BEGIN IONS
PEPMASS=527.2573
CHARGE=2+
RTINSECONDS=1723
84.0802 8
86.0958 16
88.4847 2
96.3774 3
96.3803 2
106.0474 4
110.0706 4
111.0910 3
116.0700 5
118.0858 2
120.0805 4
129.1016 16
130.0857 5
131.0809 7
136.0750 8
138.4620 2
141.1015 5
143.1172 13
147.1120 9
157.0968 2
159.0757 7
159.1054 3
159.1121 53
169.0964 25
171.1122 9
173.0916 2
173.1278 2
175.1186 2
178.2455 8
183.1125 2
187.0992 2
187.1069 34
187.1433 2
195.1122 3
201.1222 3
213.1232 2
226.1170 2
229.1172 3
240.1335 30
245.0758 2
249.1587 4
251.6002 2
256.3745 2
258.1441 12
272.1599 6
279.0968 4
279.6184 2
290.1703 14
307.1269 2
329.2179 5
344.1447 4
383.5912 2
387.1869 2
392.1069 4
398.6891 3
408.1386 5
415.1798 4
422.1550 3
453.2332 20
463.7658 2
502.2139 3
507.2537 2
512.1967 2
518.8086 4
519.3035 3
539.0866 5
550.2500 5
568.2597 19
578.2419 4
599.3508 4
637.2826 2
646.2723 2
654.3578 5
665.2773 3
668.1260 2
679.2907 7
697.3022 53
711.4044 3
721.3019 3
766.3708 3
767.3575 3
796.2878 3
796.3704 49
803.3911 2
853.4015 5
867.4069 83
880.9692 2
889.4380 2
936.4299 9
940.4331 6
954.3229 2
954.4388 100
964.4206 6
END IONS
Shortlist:
* VSAVEDYE[Methyl]K | 90%
Elemental formula: C46H72N10O18
Calculated monoisotopic mass: 1052.5026 Da
Explained intensity: 77%
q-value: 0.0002
Ion assignments:
| m/z | ion |
|---|---|
| 84.08 | imm K-NH3 |
| 129.10 | y1-H2O |
| 130.09 | y1-NH3 |
| 131.08 | internal SA-CO |
| 136.08 | imm Y |
| 143.12 | internal AV-CO |
| 147.11 | y1 |
| 159.08 | internal SA |
| 159.11 | a2 |
| 169.10 | b2-H2O |
| 171.11 | internal AV |
| 187.11 | b2 |
| 201.12 | internal VE-CO |
| 229.12 | internal VE |
| 240.13 | b3-H2O |
| 245.08 | internal ED |
| 258.14 | b3 |
| 272.16 | y2-H2O |
| 279.10 | internal DY |
| 290.17 | y2 |
| 307.13 | internal YE[Methyl] |
| 344.14 | internal VED |
| 387.19 | internal SAVE |
| 398.69 | y6^2 |
| 408.14 | internal EDY |
| 415.18 | internal AVED |
| 422.16 | internal DYE[Methyl] |
| 453.23 | y3 |
| 550.25 | y4-H2O |
| 568.26 | y4 |
| 679.29 | y5-H2O |
| 697.30 | y5 |
| 796.37 | y6 |
| 867.41 | y7 |
| 936.43 | y8-H2O |
| 954.44 | y8 |

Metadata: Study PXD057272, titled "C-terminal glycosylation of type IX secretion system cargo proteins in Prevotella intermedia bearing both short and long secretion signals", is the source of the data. Sample from Prevotella intermedia ATCC 25611 = DSM 20706. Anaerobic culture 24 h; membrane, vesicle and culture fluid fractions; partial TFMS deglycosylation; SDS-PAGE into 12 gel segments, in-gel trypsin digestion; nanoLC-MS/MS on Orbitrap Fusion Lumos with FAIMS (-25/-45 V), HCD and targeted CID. The sample: strain: ATCC 25611; medium: brain-heart infusion and tryptic soy broth with hemin, vitamin K and cysteine; time: 24 h growth. The digest was prepared with trypsin. Fragmentation by HCD; spectra measured on Orbitrap Fusion Lumos.